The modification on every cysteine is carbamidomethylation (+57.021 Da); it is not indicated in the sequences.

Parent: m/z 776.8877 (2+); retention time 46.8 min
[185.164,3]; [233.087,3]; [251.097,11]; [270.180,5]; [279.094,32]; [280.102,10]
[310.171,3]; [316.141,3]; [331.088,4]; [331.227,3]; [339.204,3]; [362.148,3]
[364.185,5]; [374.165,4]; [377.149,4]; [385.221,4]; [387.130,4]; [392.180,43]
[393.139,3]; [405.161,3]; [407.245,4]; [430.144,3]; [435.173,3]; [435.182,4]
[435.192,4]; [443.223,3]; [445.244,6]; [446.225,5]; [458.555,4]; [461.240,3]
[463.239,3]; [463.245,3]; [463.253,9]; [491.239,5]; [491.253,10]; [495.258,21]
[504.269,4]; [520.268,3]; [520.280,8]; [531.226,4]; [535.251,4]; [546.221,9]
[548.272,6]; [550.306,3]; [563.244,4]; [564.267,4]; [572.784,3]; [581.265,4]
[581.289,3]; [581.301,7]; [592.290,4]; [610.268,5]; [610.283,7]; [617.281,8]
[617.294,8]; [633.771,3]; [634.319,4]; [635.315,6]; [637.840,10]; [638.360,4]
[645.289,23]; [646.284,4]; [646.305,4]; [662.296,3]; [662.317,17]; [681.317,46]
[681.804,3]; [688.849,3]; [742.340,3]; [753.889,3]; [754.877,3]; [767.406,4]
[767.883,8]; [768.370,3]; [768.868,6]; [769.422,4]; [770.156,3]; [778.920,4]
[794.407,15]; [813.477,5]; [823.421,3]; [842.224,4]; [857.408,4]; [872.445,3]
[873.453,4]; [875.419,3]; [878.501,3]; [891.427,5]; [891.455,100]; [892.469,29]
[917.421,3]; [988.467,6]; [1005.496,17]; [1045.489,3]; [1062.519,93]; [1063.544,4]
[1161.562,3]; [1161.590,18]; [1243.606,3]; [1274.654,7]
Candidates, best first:
1. YDLVGNPIADSNFK [0.99]
Modifications: none
Cleavages seen: 9 of 13
Protein match: VCBS repeat-containing protein (NEF87_004126, A0ABY6HWT4)
Protein positions: 1214-1227
Annotated peaks: [(891.46, "y8"), (1062.52, "y10"), (681.32, "y6"), (392.18, "b3"), (279.09, "b2"), (645.29, "b6-NH3"), (495.26, "y4"), (1161.59, "y11"), (662.32, "b6"), (1005.50, "y9"), (794.41, "y7"), (637.84, "y12++"), (491.25, "b4"), (463.25, "a4"), (767.88, "parent-H2O++"), (610.28, "y5"), (581.30, "y11++"), (1274.65, "y12"), (988.47, "y9-NH3"), (548.27, "b5"), (364.19, "a3"), (270.18, "int LVG"), (446.23, "y8++"), (374.17, "b3-H2O"), (873.45, "y8-H2O"), (634.32, "a6"), (742.34, "b7-NH3"), (572.78, "y11-NH3++"), (872.45, "b8"), (1045.49, "y10-NH3"), (768.37, "parent-NH3++")]

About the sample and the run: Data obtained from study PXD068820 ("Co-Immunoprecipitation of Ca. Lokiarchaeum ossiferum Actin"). The specimen is from Candidatus Lokiarchaeum ossiferum. The protease used was trypsin. Run on timsTOF HT.